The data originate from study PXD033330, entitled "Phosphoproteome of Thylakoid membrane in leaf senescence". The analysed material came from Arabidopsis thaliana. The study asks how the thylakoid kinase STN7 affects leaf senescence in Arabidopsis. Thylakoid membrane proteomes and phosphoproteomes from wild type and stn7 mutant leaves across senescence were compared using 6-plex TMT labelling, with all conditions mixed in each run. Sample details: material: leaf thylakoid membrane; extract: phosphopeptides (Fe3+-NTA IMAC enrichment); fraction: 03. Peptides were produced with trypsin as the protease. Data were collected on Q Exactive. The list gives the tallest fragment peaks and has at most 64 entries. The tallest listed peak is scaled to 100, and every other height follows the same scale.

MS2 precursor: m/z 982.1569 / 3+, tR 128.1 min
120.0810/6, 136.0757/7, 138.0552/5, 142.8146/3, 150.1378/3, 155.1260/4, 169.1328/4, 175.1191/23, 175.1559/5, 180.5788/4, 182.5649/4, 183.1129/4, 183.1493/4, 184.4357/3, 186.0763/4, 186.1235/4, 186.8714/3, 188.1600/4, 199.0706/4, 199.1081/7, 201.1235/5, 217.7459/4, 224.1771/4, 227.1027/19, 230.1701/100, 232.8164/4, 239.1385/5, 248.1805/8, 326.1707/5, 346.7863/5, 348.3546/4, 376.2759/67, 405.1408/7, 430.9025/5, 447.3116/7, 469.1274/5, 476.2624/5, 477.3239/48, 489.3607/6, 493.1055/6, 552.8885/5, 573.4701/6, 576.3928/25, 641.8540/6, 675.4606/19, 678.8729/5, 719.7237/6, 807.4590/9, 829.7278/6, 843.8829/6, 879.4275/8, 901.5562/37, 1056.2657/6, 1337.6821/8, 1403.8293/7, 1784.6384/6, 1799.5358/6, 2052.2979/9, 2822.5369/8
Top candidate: (ac)-S(ph)SDDERDEK(tmt)ELSLTSPEVVTK(tmt)
Estimated probability: 0.40
Other contenders: (ac)-SSDDERDEK(tmt)ELS(ph)LTSPEVVTK(tmt) [0.20]; (ac)-SS(ph)DDERDEK(tmt)ELSLTSPEVVTK(tmt) [0.20]; (ac)-SSDDERDEK(tmt)ELSLTS(ph)PEVVTK(tmt) [0.10]
Same sequence; the site is what is uncertain.
Measured neutral mass: 2943.449 Da
Peaks accounted for (top candidate):
120.0810/6 [n/a], 136.0757/7 [n/a], 138.0552/5 [n/a], 142.8146/3 [n/a], 150.1378/3 [n/a], 155.1260/4 [n/a], 169.1328/4 [n/a], 175.1191/23 [n/a], 175.1559/5 [n/a], 180.5788/4 [n/a], 182.5649/4 [n/a], 183.1129/4 [n/a], 183.1493/4 [n/a], 184.4357/3 [n/a], 186.0763/4 [n/a], 186.1235/4 [n/a], 186.8714/3 [n/a], 188.1600/4 [n/a], 199.0706/4 [b(2)-H3PO4], 199.1081/7 [n/a], 201.1235/5 [n/a], 217.7459/4 [n/a], 224.1771/4 [n/a], 227.1027/19 [n/a], 230.1701/100 [whole tag], 232.8164/4 [n/a], 239.1385/5 [n/a], 248.1805/8 [n/a], 326.1707/5 [int PEV], 346.7863/5 [n/a], 348.3546/4 [n/a], 376.2759/67 [y(1)], 405.1408/7 [n/a], 430.9025/5 [n/a], 447.3116/7 [n/a], 469.1274/5 [n/a], 476.2624/5 [n/a], 477.3239/48 [y(2)], 489.3607/6 [n/a], 493.1055/6 [n/a], 552.8885/5 [n/a], 573.4701/6 [n/a], 576.3928/25 [y(3)], 641.8540/6 [n/a], 675.4606/19 [y(4)], 678.8729/5 [n/a], 719.7237/6 [n/a], 807.4590/9 [n/a], 829.7278/6 [n/a], 843.8829/6 [n/a], 879.4275/8 [b(13)-H3PO4++], 901.5562/37 [y(6)], 1056.2657/6 [n/a], 1337.6821/8 [n/a], 1403.8293/7 [n/a], 1784.6384/6 [n/a], 1799.5358/6 [n/a], 2052.2979/9 [n/a], 2822.5369/8 [n/a]